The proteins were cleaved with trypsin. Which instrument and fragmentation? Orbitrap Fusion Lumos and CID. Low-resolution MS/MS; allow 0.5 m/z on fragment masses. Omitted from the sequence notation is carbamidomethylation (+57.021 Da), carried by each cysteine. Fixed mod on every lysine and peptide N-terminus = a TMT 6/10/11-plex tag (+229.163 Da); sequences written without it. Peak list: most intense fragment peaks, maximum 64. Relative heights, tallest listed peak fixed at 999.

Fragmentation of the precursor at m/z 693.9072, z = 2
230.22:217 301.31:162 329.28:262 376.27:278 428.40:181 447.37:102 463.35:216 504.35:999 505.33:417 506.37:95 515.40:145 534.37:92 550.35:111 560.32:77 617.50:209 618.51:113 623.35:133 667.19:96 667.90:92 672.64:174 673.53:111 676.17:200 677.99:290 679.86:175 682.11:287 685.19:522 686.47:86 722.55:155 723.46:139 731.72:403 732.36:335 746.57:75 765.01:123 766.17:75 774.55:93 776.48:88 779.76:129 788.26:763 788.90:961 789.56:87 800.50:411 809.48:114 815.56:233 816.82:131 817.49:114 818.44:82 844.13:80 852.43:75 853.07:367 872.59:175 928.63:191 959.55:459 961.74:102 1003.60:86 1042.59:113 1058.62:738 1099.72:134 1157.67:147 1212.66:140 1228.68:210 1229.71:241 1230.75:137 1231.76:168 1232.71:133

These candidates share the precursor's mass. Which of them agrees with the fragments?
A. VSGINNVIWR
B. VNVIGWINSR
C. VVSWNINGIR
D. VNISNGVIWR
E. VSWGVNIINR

Best fit: C
The number of matched b and y ions is 3 for A, 5 for B, 12 for C, 3 for D and 5 for E.

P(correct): 99%
Fragment assignments: 1058.62 y9; 685.19 p-H2O 2+; 959.55 y8; 329.28 b1; 815.56 b5; 928.63 b6; 428.40 b2; 872.59 y7; 301.31 a1; 515.40 b3; 1212.66 b9; 1099.72 b8; 1042.59 b7; 686.47 y6